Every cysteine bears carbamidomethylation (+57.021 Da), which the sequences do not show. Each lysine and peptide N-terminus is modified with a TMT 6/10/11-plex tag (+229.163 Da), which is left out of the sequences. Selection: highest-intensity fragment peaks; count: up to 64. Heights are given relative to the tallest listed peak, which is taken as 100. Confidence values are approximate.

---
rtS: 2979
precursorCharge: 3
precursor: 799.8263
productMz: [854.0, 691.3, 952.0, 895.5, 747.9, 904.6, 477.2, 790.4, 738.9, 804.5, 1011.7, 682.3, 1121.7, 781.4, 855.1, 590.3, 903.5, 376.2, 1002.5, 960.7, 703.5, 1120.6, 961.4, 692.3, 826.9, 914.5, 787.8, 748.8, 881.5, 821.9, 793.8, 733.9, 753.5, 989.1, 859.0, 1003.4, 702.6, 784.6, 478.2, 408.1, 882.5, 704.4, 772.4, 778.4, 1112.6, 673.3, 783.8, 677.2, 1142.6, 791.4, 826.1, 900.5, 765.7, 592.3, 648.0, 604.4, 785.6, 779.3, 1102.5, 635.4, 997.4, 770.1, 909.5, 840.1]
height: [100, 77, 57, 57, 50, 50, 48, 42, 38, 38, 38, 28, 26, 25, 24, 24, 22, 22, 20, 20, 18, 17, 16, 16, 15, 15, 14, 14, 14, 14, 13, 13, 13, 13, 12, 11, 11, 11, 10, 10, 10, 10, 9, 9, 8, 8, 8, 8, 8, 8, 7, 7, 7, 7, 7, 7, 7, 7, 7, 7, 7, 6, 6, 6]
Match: KLDTSGFSSILVTLTK [confident, 99%]
Modified residues: only the fixed ones
Calculated mass: 2396.4499 Da
Error: +3.0 ppm
Bonds covered: 9 of 15
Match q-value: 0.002
From protein: BLOC-2 complex member HPS3 (HPS3, Q969F9)
Protein's organism: Homo sapiens
Matched peaks: 854.0 = b12^2+, 691.3 = y4, 952.0 = b14-H2O^2+, 895.5 = b13-H2O^2+, 747.9 = b10^2+, 904.6 = b13^2+, 477.2 = y2, 790.4 = y5, 738.9 = b10-H2O^2+, 804.5 = b11^2+, 1011.7 = b15^2+, 682.3 = b9-H2O^2+ or b2-H2O, 590.3 = y3, 903.5 = y6, 376.2 = y1, 1002.5 = b15-H2O^2+, 692.3 = y4 isotope, 793.8 = p-H2O^3+, 478.2 = y2 isotope, 408.1 = b3^2+, 772.4 = y5-H2O, 673.3 = y4-H2O, 791.4 = y5 isotope, 648.0 = b8^2+, 604.4 = b7^2+

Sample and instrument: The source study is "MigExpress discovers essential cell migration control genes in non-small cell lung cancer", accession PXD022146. The sample was prepared from Homo sapiens. Proteomes of 54 non-small cell lung cancer cell lines, classed by measured migration speed, were profiled to find genes whose expression differs between fast- and slow-migrating cells. Cell lines were multiplexed with TMT10plex together with a pooled reference, and each plex was fractionated before LC-MS. Recorded for this sample: material: cultured cells (cell lysate); medium: RPMI with 10% FBS. The proteins underwent trypsin digestion. Mass spectrometer: Orbitrap Fusion Lumos. Fragmentation method: CID. Fragment masses are of low resolution, good to about 0.5 m/z.